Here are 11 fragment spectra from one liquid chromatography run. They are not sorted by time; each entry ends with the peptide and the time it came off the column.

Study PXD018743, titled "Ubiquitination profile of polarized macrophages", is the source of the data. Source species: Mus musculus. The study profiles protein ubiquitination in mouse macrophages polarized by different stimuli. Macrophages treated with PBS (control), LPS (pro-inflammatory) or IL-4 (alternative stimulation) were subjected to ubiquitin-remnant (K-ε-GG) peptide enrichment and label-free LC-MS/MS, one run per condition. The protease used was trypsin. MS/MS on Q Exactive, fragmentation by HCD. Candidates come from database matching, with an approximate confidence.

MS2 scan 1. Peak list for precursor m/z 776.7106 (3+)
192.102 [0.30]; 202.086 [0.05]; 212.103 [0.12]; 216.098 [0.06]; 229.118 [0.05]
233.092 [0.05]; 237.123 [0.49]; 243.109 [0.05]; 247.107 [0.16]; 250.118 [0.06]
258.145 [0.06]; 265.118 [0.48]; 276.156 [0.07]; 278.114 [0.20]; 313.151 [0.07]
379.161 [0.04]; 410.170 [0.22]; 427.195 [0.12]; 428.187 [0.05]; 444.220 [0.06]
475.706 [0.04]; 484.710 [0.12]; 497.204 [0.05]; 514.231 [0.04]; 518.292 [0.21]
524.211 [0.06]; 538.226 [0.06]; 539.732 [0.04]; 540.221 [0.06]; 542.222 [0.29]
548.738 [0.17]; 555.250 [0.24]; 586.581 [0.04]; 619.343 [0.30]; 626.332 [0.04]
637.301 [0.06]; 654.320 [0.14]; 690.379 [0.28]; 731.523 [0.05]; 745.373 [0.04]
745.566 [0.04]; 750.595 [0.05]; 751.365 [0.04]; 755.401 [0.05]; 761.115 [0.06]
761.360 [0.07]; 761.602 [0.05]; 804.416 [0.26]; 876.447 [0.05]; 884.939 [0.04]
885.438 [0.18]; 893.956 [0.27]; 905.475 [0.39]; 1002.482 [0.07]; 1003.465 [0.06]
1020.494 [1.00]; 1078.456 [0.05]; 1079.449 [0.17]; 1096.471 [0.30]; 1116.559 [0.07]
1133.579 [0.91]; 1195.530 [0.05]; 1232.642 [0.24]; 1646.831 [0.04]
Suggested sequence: YTYNPNTNQVIDTNATK(+114.04)EK
Conf.: 99%
Assigned peaks:
mz,ion
276.16,y2
518.29,y3
619.34,y4
690.38,y5
804.42,y6
905.48,y7
1020.49,y8
1133.58,y9
1232.64,y10
893.96,y15²⁺
265.12,b2
428.19,b3
542.22,b4
1096.47,b9
1195.53,b10
258.15,y2-H2O
1002.48,y8-H2O
1003.47,y8-NH3
1116.56,y9-NH3
884.94,y15-H2O²⁺
885.44,y15-NH3²⁺
247.11,b2-H2O
410.17,b3-H2O
524.21,b4-H2O
1078.46,b9-H2O
1079.45,b9-NH3
237.12,a2
514.23,a4
212.10,int NP
216.10,int NT
229.12,int ID
243.11,int NQ
250.12,int YN-CO
278.11,int YN
313.15,int PNT
379.16,int TYN
427.20,int NPNT
555.25,int PNTNQ
654.32,int PNTNQV
Eluted at 40.7 min

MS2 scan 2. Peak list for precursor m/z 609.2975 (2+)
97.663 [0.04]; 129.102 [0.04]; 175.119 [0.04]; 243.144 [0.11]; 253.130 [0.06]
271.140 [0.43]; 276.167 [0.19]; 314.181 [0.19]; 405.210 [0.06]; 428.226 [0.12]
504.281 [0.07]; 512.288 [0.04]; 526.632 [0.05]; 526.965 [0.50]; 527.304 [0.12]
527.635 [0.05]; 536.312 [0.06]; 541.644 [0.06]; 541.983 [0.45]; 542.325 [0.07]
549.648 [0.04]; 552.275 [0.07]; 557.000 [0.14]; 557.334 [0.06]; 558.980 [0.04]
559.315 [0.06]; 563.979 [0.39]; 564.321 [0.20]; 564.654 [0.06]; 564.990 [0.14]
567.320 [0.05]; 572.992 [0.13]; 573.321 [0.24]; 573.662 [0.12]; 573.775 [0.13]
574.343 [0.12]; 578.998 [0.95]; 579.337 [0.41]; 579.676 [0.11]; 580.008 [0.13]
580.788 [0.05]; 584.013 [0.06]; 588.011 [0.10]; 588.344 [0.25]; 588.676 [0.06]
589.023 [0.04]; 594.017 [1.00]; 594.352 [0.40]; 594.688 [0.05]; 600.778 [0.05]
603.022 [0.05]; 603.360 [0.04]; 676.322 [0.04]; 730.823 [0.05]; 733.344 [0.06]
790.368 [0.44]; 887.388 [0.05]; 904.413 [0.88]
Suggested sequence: AK(+114.04)NGGGDVETR
Conf.: 99%
Assigned peaks:
mz,ion
175.12,y1
276.17,y2
405.21,y3
504.28,y4
676.32,y6
733.34,y7
790.37,y8
904.41,y9
573.78,y10²⁺
314.18,b2
428.23,b3
887.39,y9-NH3
600.78,precursor-NH3²⁺
Eluted at 16.0 min

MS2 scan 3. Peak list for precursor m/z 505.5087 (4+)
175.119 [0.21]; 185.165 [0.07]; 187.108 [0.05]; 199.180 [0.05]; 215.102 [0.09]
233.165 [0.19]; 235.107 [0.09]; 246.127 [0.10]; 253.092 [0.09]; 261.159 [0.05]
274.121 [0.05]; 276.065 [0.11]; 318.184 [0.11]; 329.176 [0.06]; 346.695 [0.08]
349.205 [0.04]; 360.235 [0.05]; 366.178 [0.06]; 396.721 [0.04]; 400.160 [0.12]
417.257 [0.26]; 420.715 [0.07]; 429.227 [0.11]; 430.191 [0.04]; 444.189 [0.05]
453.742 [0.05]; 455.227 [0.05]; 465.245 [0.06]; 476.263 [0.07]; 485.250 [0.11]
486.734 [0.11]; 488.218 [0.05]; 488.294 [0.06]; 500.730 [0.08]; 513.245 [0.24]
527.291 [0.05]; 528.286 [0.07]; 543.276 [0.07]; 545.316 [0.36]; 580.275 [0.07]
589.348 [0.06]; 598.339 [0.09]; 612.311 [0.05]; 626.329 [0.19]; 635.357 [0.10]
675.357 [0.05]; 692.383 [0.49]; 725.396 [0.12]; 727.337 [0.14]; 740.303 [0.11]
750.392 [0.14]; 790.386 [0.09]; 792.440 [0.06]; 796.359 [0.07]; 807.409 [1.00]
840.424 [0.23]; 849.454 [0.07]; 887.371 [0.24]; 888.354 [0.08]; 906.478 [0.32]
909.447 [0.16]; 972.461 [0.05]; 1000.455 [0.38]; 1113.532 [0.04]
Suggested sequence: LFDHIVDC(+57.02)IVDFQK(+114.04)R
Conf.: 99%
Assigned peaks:
mz,ion
175.12,y1
417.26,y2
545.32,y3
692.38,y4
346.70,y4²⁺
807.41,y5
906.48,y6
453.74,y6²⁺
261.16,b2
513.25,b4
626.33,b5
725.40,b6
840.42,b7
420.72,b7²⁺
1000.46,b8
500.73,b8²⁺
1113.53,b9
528.29,y3-NH3
675.36,y4-NH3
790.39,y5-NH3
233.17,a2
485.25,a4
972.46,a8
187.11,int VD-CO
215.10,int VD
246.13,int C(+57.02)I-CO
253.09,int DH
274.12,int C(+57.02)I
276.07,int DC(+57.02)
366.18,int DHI
400.16,int FDH
465.25,int DHIV
488.22,int IVDC(+57.02)
Eluted at 73.7 min

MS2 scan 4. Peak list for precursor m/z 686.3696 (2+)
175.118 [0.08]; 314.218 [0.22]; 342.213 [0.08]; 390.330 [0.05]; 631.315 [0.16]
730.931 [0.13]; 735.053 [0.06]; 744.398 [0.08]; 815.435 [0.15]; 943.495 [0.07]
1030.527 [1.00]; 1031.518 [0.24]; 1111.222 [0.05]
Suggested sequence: K(+114.04)VSQALEQQAR
Conf.: 99%
Assigned peaks:
mz,ion
175.12,y1
631.32,y5
744.40,y6
815.44,y7
943.50,y8
1030.53,y9
342.21,b2
314.22,a2
Eluted at 25.7 min

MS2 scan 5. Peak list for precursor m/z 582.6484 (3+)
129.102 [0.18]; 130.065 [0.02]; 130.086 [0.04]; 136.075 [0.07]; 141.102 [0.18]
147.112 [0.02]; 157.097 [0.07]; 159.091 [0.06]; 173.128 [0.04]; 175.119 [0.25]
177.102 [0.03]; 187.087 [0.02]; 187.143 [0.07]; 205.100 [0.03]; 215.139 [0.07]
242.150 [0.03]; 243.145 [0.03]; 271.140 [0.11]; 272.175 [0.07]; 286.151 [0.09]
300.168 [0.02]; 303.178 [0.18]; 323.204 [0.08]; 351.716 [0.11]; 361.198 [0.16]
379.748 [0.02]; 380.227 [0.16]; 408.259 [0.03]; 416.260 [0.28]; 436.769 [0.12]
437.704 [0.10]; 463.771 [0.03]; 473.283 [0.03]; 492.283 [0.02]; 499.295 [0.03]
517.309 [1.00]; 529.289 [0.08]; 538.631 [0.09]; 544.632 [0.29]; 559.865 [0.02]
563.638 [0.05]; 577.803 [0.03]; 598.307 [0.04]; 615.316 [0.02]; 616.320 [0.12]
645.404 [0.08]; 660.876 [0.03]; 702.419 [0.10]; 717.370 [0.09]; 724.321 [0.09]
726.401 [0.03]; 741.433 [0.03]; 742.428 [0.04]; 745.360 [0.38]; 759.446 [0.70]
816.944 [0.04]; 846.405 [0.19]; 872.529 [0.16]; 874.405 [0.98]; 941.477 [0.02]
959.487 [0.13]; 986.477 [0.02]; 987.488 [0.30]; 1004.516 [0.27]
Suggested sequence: GFRPASEEIK(+114.04)TLQR
Conf.: 99%
Assigned peaks:
mz,ion
175.12,y1
303.18,y2
416.26,y3
517.31,y4
759.45,y5
380.23,y5²⁺
872.53,y6
436.77,y6²⁺
563.64,y13³⁺
205.10,b2
361.20,b3
529.29,b5
616.32,b6
745.36,b7
874.41,b8
437.70,b8²⁺
987.49,b9
615.32,b10²⁺
286.15,y2-NH3
499.30,y4-H2O
741.43,y5-H2O
492.28,y7-H2O²⁺
187.09,b2-H2O
598.31,b6-H2O
177.10,a2
717.37,a7
846.41,a8
959.49,a9
187.14,int TL-CO
215.14,int TL
242.15,int LQ
Eluted at 41.5 min

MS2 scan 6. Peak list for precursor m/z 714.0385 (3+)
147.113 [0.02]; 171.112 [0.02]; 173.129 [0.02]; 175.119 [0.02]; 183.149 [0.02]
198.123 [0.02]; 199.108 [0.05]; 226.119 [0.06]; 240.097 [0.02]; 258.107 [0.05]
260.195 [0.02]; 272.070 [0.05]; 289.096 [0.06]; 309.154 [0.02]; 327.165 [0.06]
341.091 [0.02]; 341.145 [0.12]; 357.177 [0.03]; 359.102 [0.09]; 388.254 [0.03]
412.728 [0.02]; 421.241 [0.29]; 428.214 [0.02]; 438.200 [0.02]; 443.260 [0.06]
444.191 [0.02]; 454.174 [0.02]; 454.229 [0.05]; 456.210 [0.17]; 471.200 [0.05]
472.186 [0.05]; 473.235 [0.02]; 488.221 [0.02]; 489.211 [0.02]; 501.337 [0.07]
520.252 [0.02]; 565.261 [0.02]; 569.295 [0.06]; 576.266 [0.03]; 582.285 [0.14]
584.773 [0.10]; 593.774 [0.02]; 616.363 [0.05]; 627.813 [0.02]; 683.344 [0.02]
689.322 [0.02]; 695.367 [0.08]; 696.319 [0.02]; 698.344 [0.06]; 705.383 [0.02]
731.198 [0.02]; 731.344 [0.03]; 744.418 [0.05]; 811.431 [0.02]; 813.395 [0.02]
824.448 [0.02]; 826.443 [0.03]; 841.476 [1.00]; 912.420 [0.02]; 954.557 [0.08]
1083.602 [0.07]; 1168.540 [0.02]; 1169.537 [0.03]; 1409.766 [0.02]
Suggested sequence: QC(+57.02)SLK(+114.04)PTQEIPQDLQIK
Conf.: 99%
Assigned peaks:
mz,ion
147.11,y1
260.20,y2
388.25,y3
501.34,y4
616.36,y5
744.42,y6
841.48,y7
421.24,y7²⁺
954.56,y8
1083.60,y9
1409.77,y12
705.38,y12²⁺
826.44,y13²⁺
289.10,b2
489.21,b4
731.34,b5
593.77,b9²⁺
824.45,y7-NH3
412.73,y7-NH3²⁺
272.07,b2-NH3
359.10,b3-NH3
471.20,b4-H2O
472.19,b4-NH3
357.18,b5-H2O²⁺
912.42,b7-NH3
520.25,b8-H2O²⁺
1168.54,b9-H2O
584.77,b9-H2O²⁺
171.11,int PT-CO
198.12,int PQ-CO
199.11,int PT
226.12,int PQ
240.10,int QE-H2O
258.11,int QE
309.15,int PTQ-H2O
327.17,int PTQ
341.15,int PQD
443.26,int SLK(+114.04)
454.23,int IPQD
456.21,int PTQE
569.30,int PTQEI
582.29,int PQDLQ
695.37,int PQDLQI
1169.54,b9-H2O iso1
Eluted at 54.2 min

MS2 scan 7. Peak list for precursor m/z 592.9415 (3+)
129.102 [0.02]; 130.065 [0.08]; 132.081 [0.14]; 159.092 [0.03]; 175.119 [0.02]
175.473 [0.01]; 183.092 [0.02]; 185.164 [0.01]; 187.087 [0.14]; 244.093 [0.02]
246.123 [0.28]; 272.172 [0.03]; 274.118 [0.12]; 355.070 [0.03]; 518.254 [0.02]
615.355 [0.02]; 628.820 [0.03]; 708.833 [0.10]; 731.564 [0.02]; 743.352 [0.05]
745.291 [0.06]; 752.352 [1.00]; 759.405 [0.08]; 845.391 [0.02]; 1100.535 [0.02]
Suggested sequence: SWSC(+57.02)RPEDGSTK(+114.04)PR
Conf.: 99%
Assigned peaks:
mz,ion
175.12,y1
272.17,y2
615.36,y4
759.41,y6
1100.54,y9
628.82,y10²⁺
708.83,y11²⁺
752.35,y12²⁺
845.39,y13²⁺
274.12,b2
743.35,y12-H2O²⁺
246.12,a2
159.09,Imm-W
Eluted at 26.0 min

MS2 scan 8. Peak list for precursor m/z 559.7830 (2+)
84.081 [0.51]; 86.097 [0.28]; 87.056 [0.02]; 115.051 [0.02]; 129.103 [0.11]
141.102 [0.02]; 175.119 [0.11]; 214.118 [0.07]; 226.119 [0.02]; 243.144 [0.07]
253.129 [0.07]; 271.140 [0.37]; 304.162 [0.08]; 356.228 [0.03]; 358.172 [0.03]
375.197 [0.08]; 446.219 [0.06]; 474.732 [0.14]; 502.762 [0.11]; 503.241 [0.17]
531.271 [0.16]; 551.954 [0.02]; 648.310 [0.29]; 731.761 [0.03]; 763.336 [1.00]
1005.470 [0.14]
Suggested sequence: LK(+114.04)DSWAER
Conf.: 99%
Assigned peaks:
mz,ion
175.12,y1
304.16,y2
375.20,y3
648.31,y5
763.34,y6
1005.47,y7
503.24,y7²⁺
356.23,b2
358.17,y3-NH3
86.10,Imm-L/I
Eluted at 32.5 min

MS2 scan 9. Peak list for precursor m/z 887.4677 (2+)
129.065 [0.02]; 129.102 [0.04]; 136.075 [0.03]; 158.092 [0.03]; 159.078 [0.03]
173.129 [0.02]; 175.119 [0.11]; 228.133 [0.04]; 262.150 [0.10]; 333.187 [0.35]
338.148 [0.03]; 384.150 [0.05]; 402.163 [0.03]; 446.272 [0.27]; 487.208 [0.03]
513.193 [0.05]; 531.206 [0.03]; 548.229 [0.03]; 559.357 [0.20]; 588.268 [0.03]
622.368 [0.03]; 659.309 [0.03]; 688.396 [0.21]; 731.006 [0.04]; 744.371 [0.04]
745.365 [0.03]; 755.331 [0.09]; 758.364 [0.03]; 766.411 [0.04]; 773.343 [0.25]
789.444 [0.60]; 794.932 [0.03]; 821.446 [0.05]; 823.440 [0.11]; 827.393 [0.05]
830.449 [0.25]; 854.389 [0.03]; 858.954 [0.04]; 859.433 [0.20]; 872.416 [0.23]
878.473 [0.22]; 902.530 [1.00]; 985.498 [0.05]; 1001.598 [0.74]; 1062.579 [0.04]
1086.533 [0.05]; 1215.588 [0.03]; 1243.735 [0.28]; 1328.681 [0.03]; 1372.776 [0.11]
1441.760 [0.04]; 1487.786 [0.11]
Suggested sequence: GAGTDEK(+114.04)VLTEIIASR
Conf.: 99%
Assigned peaks:
mz,ion
175.12,y1
262.15,y2
333.19,y3
446.27,y4
559.36,y5
688.40,y6
789.44,y7
902.53,y8
1001.60,y9
1243.74,y10
622.37,y10²⁺
1372.78,y11
1487.79,y12
794.93,y13²⁺
823.44,y14²⁺
858.95,y15²⁺
129.07,b2
402.16,b5
531.21,b6
773.34,b7
872.42,b8
985.50,b9
1086.53,b10
1215.59,b11
1328.68,b12
1441.76,b13
384.15,b5-H2O
513.19,b6-H2O
755.33,b7-H2O
854.39,b8-H2O
158.09,a3
878.47,precursor-H2O²⁺
159.08,int GT
Eluted at 64.2 min

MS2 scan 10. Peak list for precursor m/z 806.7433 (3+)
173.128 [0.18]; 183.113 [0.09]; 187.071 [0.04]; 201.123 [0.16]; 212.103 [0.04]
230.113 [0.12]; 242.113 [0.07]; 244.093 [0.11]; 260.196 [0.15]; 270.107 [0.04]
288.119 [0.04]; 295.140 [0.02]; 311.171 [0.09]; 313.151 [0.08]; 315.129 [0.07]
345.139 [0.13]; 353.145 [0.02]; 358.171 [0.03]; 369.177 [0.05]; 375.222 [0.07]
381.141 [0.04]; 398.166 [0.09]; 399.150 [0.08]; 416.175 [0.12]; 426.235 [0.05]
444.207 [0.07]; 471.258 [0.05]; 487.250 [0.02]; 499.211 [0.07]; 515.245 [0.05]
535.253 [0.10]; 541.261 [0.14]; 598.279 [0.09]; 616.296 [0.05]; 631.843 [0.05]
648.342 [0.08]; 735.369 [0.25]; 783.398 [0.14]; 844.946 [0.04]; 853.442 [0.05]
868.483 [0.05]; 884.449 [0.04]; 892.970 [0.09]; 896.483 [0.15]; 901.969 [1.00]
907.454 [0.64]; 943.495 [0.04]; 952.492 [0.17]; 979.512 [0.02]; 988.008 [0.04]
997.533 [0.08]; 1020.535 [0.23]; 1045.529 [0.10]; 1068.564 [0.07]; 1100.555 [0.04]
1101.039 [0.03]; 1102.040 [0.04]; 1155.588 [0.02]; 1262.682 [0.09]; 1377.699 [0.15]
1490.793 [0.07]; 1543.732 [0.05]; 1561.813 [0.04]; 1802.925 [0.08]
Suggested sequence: VTQDATPGSALDK(+114.04)ITASLC(+57.02)DLK
Conf.: 99%
Assigned peaks:
mz,ion
260.20,y2
375.22,y3
535.25,y4
648.34,y5
735.37,y6
907.45,y8
1020.54,y9
1262.68,y10
631.84,y10²⁺
1377.70,y11
1490.79,y12
1561.81,y13
853.44,y15²⁺
1802.93,y16
901.97,y16²⁺
952.49,y17²⁺
988.01,y18²⁺
1045.53,y19²⁺
201.12,b2
444.21,b4
515.25,b5
616.30,b6
892.97,y16-H2O²⁺
943.50,y17-H2O²⁺
1100.56,y20-H2O²⁺
1101.04,y20-NH3²⁺
183.11,b2-H2O
311.17,b3-H2O
598.28,b6-H2O
173.13,a2
487.25,a5
187.07,int DA
212.10,int TQ-H2O
230.11,int TQ
242.11,int PGS
244.09,int QD
270.11,int DAT-H2O
288.12,int DAT
313.15,int PGSA
315.13,int QDA
345.14,int TQD
358.17,int DK(+114.04)
416.18,int TQDA
426.24,int PGSAL
471.26,int LDK(+114.04)
541.26,int PGSALD
Eluted at 76.4 min

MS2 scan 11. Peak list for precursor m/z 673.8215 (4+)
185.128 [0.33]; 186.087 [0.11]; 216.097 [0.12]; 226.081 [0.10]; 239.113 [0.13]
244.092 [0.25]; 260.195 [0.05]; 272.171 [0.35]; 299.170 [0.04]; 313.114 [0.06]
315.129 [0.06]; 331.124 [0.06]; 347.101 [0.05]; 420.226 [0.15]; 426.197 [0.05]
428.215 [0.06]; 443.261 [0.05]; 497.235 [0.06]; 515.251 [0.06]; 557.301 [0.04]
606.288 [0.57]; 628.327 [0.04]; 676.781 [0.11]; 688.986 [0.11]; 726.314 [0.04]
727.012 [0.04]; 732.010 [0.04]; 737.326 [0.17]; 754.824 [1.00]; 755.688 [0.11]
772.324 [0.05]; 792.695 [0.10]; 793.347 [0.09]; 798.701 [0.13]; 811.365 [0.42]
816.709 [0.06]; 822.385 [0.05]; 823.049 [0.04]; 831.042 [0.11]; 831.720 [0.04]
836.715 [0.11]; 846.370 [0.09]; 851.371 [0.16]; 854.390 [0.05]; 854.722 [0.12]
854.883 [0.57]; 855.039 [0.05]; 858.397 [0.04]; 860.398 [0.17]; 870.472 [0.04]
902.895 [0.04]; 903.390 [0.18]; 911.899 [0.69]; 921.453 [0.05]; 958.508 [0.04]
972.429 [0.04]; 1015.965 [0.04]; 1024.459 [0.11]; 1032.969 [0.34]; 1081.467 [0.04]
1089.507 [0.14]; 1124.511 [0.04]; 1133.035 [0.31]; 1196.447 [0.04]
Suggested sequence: IANESLK(+114.04)NSLGVRDDDNMGEC(+57.02)LK
Conf.: 99%
Assigned peaks:
mz,ion
260.20,y2
420.23,y3
606.29,y5
737.33,y6
851.37,y7
426.20,y7²⁺
1196.45,y10
676.78,y11²⁺
726.31,y12²⁺
754.82,y13²⁺
811.37,y14²⁺
854.88,y15²⁺
911.90,y16²⁺
1032.97,y17²⁺
688.99,y17³⁺
1089.51,y18²⁺
1133.04,y19²⁺
755.69,y19³⁺
798.70,y20³⁺
836.72,y21³⁺
860.40,y22³⁺
185.13,b2
299.17,b3
428.22,b4
515.25,b5
628.33,b6
870.47,b7
921.45,b16²⁺
846.37,y15-NH3²⁺
902.90,y16-H2O²⁺
903.39,y16-NH3²⁺
1024.46,y17-NH3²⁺
1124.51,y19-NH3²⁺
497.24,b5-H2O
186.09,int AN
216.10,int NE-CO
226.08,int NE-H2O
244.09,int NE
313.11,int NES-H2O
315.13,int ANE
331.12,int NES
347.10,int GEC(+57.02)
443.26,int SLK(+114.04)
557.30,int SLK(+114.04)N
Eluted at 49.1 min